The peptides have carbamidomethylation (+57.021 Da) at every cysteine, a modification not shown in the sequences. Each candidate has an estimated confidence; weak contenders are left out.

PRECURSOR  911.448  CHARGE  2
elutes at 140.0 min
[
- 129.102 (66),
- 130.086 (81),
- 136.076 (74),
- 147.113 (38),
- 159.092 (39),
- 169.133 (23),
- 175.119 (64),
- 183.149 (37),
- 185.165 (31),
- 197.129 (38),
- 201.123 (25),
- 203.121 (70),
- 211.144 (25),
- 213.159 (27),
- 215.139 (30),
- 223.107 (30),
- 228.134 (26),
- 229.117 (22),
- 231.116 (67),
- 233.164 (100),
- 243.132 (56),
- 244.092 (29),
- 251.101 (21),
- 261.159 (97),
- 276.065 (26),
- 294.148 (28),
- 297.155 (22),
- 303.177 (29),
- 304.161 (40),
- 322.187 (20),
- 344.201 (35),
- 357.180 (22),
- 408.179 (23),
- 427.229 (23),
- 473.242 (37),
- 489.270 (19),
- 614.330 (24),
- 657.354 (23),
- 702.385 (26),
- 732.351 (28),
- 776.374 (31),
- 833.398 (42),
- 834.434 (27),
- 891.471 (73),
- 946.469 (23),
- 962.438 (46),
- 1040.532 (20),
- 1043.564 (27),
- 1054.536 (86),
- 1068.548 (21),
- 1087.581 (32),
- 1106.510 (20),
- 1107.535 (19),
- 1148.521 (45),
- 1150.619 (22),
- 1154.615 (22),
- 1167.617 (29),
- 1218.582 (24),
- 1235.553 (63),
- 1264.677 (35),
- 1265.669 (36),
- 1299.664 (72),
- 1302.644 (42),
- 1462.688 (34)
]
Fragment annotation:
* 147.113 = y1
* 489.270 = y4
* 732.351 = y6
* 833.398 = y7
* 962.438 = y8
* 1148.521 = y9
* 1235.553 = y10
* 1462.688 = y13
* 261.159 = b2
* 129.102 = y1-H2O
* 130.086 = y1-NH3
* 233.164 = a2
* 228.134 = int. GGL
* 159.092 = imm. W
Best match: LFVGGLSWETNENDLK (90%)
Mods: none
Molecular formula: C82H124N20O27
Monoisotopic mass: 1820.8945 Da
Intensity explained: 30%
Cleavages seen: 9 of 15
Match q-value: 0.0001
Taxon: Schistosoma mansoni

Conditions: The analysed material came from Schistosoma mansoni. Sample conditions: material: male head; time: adult, 45 days after mouse infection; sex: male. The digestion used trypsin.